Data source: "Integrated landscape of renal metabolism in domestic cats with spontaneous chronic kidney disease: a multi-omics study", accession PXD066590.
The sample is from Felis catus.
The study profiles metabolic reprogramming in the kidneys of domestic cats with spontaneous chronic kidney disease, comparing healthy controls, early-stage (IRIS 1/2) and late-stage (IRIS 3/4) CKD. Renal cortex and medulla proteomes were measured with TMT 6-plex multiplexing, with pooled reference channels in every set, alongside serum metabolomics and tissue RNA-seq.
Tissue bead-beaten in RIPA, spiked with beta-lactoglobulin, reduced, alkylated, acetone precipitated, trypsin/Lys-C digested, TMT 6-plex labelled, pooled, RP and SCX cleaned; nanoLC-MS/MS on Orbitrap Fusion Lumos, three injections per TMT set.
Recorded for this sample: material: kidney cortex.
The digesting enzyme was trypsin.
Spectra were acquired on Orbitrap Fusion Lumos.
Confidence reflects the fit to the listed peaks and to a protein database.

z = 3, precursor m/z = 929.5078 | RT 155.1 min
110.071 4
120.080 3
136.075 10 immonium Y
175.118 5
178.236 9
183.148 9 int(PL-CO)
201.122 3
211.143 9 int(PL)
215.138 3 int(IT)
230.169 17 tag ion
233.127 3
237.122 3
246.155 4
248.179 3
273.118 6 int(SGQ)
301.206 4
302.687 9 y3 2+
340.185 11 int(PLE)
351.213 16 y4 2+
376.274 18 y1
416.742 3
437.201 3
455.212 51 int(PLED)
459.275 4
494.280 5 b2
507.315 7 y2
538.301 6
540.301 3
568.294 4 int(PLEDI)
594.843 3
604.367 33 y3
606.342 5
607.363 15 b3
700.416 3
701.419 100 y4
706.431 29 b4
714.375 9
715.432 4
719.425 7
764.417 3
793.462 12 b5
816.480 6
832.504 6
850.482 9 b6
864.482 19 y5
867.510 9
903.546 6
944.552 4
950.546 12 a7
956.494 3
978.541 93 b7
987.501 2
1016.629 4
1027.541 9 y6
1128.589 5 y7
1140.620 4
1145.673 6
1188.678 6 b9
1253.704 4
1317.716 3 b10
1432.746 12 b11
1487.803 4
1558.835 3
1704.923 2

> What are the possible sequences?
#1 (tmt)-TYLVSGQPLEDIITYYPPMK(tmt) [secure]

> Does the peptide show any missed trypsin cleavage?
No missed sites.

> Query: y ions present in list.
y1, y2, y3, y4, y5, y6 and y7.

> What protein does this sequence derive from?
Prostaglandin E synthase 2 (PTGES2, A0ABI7YMH3), residues 197 to 216.